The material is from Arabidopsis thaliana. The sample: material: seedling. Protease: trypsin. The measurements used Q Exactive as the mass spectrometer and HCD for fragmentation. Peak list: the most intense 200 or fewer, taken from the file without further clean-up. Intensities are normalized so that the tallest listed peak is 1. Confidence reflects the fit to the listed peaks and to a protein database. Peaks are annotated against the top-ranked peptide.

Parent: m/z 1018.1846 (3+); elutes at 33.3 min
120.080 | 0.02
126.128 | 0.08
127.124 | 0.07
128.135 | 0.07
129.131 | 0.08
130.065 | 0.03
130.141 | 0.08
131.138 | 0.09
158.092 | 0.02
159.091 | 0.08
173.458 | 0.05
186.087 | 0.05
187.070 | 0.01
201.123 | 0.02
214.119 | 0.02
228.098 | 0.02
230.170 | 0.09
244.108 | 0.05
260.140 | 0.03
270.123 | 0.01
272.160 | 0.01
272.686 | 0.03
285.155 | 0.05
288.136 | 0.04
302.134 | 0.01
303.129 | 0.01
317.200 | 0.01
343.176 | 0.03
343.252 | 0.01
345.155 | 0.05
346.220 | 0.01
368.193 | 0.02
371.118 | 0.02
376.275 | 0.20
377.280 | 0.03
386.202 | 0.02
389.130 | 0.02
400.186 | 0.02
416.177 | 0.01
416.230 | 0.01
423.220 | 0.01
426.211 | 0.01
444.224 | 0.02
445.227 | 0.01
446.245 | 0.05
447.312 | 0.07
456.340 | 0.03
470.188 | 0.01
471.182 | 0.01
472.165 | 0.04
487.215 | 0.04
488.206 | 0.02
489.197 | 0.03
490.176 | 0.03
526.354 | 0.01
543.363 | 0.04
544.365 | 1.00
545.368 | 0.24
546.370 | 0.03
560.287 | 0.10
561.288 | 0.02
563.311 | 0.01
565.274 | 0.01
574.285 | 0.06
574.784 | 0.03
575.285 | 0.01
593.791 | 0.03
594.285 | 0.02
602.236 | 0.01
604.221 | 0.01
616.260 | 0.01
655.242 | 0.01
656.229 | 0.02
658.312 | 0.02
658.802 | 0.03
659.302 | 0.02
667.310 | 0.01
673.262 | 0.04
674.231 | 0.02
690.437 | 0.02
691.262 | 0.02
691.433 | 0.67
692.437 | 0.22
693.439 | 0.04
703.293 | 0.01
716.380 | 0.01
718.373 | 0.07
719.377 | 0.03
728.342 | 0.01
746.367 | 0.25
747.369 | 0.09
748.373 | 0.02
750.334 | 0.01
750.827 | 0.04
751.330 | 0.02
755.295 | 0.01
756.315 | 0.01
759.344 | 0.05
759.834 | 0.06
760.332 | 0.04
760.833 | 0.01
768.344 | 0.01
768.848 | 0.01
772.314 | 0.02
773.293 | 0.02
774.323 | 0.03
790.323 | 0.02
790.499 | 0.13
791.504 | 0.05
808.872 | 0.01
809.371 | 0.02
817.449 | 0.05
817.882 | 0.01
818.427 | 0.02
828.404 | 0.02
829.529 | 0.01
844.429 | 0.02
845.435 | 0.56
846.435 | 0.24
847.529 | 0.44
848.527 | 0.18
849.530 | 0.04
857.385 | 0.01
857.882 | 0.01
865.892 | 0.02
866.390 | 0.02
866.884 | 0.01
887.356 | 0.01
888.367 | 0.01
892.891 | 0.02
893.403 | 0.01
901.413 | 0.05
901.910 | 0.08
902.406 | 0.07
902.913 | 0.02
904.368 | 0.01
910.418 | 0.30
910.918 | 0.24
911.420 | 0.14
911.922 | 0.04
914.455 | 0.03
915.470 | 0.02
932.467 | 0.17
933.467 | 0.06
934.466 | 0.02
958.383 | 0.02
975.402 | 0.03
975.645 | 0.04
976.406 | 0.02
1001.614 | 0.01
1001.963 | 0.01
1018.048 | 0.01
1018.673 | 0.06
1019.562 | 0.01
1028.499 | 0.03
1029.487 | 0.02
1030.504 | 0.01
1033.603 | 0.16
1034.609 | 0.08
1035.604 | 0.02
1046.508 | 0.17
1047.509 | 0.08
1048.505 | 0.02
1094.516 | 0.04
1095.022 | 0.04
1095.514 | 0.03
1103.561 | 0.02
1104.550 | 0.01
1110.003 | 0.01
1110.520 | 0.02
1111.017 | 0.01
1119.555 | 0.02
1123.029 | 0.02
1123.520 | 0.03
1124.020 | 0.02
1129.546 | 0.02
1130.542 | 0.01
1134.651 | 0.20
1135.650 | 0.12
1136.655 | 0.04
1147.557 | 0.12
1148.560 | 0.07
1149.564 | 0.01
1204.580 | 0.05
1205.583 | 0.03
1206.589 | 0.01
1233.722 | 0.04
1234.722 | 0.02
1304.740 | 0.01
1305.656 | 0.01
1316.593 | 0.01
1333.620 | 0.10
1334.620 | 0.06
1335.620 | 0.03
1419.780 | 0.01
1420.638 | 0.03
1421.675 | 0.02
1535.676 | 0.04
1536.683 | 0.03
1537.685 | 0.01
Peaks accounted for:
ion	m/z
immonium F	120.080
reporter	126.128
reporter	127.124
reporter	128.135
reporter	129.131
reporter	130.141
reporter	131.138
int. NA-CO	158.092
immonium W	159.091
int. NA	186.087
int. GE	187.070
int. VT	201.123
int. VN	214.119
tag ion	230.170
int. WG	244.108
int. TW-CO	260.140
int. TW-H2O	270.123
int. AVT	272.160
y3²⁺	272.686
int. VNA	285.155
int. TW	288.136
int. SDV	302.134
int. SNT	303.129
b1	317.200
int. WGV	343.176
int. TWG	345.155
y4²⁺	346.220
y1	376.275
y1 13C	377.280
int. NAVT	386.202
int. GESD	389.130
int. SDVN	416.177
int. VTWG	444.224
int. VTWG 13C	445.227
b2	446.245
y2	447.312
y3-H2O	526.354
y3	544.365
y3 13C	545.368
y3 13C2	546.370
b3	560.287
b3 13C	561.288
y4	691.433
y4 13C	692.437
y4 13C2	693.439
a4	718.373
a4 13C	719.377
b4	746.367
b4 13C	747.369
b4 13C2	748.373
y5	790.499
y5 13C	791.504
b5-NH3	828.404
b5	845.435
b5 13C	846.435
y6	847.529
y6 13C	848.527
y6 13C2	849.530
b6-H2O	914.455
b6	932.467
b6 13C	933.467
b6 13C2	934.466
b7-H2O	1028.499
b7-NH3	1029.487
y7	1033.603
y7 13C	1034.609
y7 13C2	1035.604
b7	1046.508
b7 13C	1047.509
b7 13C2	1048.505
y19²⁺	1104.550
a8	1119.555
b8-H2O	1129.546
b8-H2O 13C	1130.542
y8	1134.651
y8 13C	1135.650
y8 13C2	1136.655
b8	1147.557
b8 13C	1148.560
b8 13C2	1149.564
b9	1204.580
b9 13C	1205.583
b9 13C2	1206.589
y9	1233.722
y9 13C	1234.722
b10-NH3	1316.593
b10	1333.620
b10 13C	1334.620
b10 13C2	1335.620
b12	1535.676
b12 13C	1536.683
b12 13C2	1537.685
Leading candidate: (+229.16)-SENWVSNTGESDVNAVTWGVFPAK(+229.16)
Confidence: 0.99
Lower-ranked matches: none in contention
Mods: a TMT 6/10/11-plex tag on the N-terminus and a TMT 6/10/11-plex tag on K24
Precursor error: -0.8 ppm
Share of listed intensity explained: 72%
Bond coverage: 20 of 23
Precursor neutral mass: 3051.532 Da
Residues whose order the peaks leave open: S11-D12, V13-A15